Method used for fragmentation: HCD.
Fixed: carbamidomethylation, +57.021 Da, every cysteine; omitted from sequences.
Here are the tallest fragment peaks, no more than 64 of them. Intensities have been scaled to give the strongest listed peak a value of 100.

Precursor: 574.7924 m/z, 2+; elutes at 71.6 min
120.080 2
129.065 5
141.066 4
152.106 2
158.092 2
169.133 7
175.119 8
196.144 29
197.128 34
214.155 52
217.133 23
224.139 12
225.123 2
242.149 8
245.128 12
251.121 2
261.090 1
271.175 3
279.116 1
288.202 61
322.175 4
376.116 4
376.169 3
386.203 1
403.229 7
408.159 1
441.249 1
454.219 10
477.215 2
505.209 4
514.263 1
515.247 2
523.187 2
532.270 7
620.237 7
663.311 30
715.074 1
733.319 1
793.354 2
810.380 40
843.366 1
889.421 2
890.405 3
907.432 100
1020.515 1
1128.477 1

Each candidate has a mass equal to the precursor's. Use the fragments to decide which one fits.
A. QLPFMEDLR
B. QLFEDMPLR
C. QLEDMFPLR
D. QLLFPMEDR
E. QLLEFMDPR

Selected: A, QLPFMEDLR.

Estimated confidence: 0.99
Marked peaks:
120.08 imm F
158.09 y1-NH3
175.12 y1
214.16 a2
217.13 internal-PF-CO
224.14 b2-H2O
225.12 b2-NH3
242.15 b2
245.13 internal-PF
251.12 internal-FM-CO
261.09 internal-ME
271.18 y2-NH3
279.12 internal-FM
288.20 y2
322.18 b3-NH3
376.12 internal-MED
376.17 internal-PFM
386.20 y3-NH3
403.23 y3
408.16 internal-FME
454.22 y7^2
505.21 internal-PFME
514.26 y4-H2O
515.25 y4-NH3
523.19 internal-FMED
532.27 y4
620.24 internal-PFMED
663.31 y5
733.32 internal-PFMEDL
793.35 y6-NH3
810.38 y6
843.37 b7-H2O
889.42 y7-H2O
890.41 y7-NH3
907.43 y7
1020.52 y8